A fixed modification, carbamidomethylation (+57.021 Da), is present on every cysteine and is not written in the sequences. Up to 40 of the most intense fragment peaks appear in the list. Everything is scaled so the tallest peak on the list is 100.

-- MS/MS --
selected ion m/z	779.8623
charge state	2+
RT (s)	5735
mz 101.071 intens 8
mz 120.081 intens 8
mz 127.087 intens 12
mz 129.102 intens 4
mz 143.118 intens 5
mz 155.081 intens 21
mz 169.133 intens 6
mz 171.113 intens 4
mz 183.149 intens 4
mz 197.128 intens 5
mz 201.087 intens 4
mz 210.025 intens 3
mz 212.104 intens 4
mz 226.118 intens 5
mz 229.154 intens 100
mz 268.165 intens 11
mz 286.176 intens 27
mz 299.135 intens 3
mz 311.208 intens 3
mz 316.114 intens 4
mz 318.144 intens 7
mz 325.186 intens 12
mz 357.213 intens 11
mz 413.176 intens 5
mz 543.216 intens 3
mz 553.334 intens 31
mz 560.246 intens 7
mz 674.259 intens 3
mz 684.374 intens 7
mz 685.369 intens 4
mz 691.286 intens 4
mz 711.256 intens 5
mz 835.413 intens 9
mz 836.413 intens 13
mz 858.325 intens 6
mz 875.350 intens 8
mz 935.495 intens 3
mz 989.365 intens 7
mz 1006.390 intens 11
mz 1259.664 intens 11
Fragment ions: 229.154 y2, 286.176 y3, 357.213 y4, 553.334 y6, 684.374 y7, 201.087 b2, 316.114 b3, 875.350 b8, 1006.390 b9, 268.165 y3-H2O, 711.256 b7-NH3, 858.325 b8-NH3, 989.365 b9-NH3, 127.087 internal-GP-CO, 143.118 internal-VA-CO, 155.081 internal-GP, 169.133 internal-PV-CO, 171.113 internal-VA, 197.128 internal-PV, 226.118 internal-AGP, 299.135 internal-PSN, 325.186 internal-PVAG, 413.176 internal-PSNN, 560.246 internal-PSNNF, 691.286 internal-PSNNFM, 120.081 imm. F
Top hit: AEDPSNNFMPVAGPL (0.99)
Modified residues: none | Calculated monoisotopic mass: 1557.7133 Da | Mass error: -2.1 ppm | Organism: Homo sapiens | Observed mass: 1557.710 Da

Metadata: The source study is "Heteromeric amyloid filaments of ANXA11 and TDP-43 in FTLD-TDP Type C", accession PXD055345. Biological source: Homo sapiens. Recorded for this sample: material: prefrontal cortex, sarkosyl-insoluble filament extract; clinical group: FTLD-TDP type C; extract: sarkosyl-insoluble, chymotrypsin digest; fraction: 2. Protease used: chymotrypsin. Tandem mass spectra were obtained on Q Exactive Plus by means of HCD fragmentation.